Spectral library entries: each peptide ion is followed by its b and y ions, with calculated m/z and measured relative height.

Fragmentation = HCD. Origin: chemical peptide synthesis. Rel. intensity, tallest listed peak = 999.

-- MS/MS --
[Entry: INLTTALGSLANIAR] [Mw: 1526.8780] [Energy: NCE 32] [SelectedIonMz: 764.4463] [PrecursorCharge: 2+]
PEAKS
175.119[262] y1
228.134[718] b2
246.156[61] y2
341.218[116] b3
442.266[63] b4
473.283[64] y4
544.320[139] y5
614.351[120] b6
657.404[110] y6
744.436[206] y7
801.458[999] y8
914.542[519] y9
985.579[429] y10
1086.627[474] y11
1187.674[392] y12
1300.758[109] y13

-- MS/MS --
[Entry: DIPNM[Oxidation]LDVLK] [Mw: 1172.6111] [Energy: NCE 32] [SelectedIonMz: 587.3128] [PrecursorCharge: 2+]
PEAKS
147.113[115] y1
229.118[51] b2
260.197[57] y2
326.171[3] b3
359.265[65] y3
424.731[16] y7++
473.257[999] y8++
474.292[40] y4
529.799[2] y9++
587.249[106] b5
587.376[46] y5
700.333[6] b6
734.412[69] y6
848.455[145] y7
945.507[221] y8

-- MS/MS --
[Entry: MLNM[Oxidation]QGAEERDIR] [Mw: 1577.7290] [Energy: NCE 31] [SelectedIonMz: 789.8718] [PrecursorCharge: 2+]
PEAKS
175.119[93] y1
245.132[13] b2
288.203[999] y2
359.175[24] b3
403.230[12] y3
506.210[15] b4
537.270[12] y9++
559.331[40] y4
688.374[43] y5
945.475[12] y8
1291.541[311] b11
1404.625[13] b12

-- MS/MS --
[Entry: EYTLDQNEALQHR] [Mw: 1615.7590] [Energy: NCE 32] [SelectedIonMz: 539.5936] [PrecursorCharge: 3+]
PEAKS
156.593[6] y2++
175.119[225] y1
220.622[7] y3++
277.164[32] y4++
293.113[90] b2
312.178[354] y2
312.682[50] y5++
377.204[24] y6++
394.161[18] b3
434.225[124] y7++
440.236[421] y3
498.254[187] y8++
507.245[12] b4
553.320[435] y4
555.768[999] y9++
612.310[398] y10++
622.272[11] b5
624.358[570] y5
662.834[299] y11++
744.365[16] y12++
753.400[233] y6
867.443[309] y7
995.502[49] y8
1110.529[117] y9
1223.613[8] y10

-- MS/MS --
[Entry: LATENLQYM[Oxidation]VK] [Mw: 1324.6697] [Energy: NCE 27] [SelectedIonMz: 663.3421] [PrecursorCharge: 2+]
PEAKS
147.113[211] y1
185.128[651] b2
246.181[156] y2
286.176[248] b3
393.217[304] y3
399.215[20] y6++
415.219[67] b4
456.236[54] y7++
520.758[30] y8++
529.262[119] b5
556.280[692] y4
571.282[454] y9++
606.800[87] y10++
642.346[103] b6
684.339[876] y5
770.404[44] b7
797.423[444] y6
911.466[999] y7
933.468[23] b8
1040.508[434] y8
1080.503[33] b9
1141.556[714] y9
1179.571[21] b10
1212.593[206] y10

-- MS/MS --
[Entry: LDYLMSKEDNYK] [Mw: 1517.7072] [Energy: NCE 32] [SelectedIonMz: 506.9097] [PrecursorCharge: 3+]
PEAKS
147.113[304] y1
229.118[511] b2
310.176[177] y2
392.182[592] b3
398.695[97] y6++
424.219[295] y3
442.211[270] y7++
507.732[727] y8++
539.246[209] y4
564.274[734] y9++
645.805[709] y10++
668.289[409] y5
703.319[983] y11++
796.384[282] y6
883.416[999] y7
1014.456[888] y8
1127.540[188] y9